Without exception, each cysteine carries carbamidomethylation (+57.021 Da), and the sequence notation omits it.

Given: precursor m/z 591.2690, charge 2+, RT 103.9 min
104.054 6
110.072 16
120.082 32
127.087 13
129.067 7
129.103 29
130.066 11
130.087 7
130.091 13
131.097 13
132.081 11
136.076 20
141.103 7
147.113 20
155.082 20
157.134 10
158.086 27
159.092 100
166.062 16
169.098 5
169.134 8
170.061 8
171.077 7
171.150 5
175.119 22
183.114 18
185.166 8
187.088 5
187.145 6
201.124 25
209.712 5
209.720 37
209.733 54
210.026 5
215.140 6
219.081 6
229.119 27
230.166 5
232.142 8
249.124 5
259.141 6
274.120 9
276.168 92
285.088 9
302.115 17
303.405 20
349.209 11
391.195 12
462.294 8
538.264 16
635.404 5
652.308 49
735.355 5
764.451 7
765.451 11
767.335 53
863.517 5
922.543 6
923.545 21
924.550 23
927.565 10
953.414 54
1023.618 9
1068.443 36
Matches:
- LDWDNFDTR	confident
Modifications: none
Chemical formula: C52H72N14O18
Error: +7.2 ppm
Explained intensity: 48%
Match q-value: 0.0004
Residues whose order the peaks leave open: none
Fragment ions: Imm-F = 120.08 | Imm-W = 159.09 | y1 = 175.12 | a2 = 201.12 | b2 = 229.12 | y2-NH3 = 259.14 | int. DW-CO = 274.12 | y2 = 276.17 | int. DW = 302.12 | y3 = 391.20 | y4 = 538.26 | y5 = 652.31 | y6 = 767.34 | y7 = 953.41 | y8 = 1068.44

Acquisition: Origin (species): Drosophila melanogaster. Peptides were generated by digestion with trypsin. Dissociation method: HCD.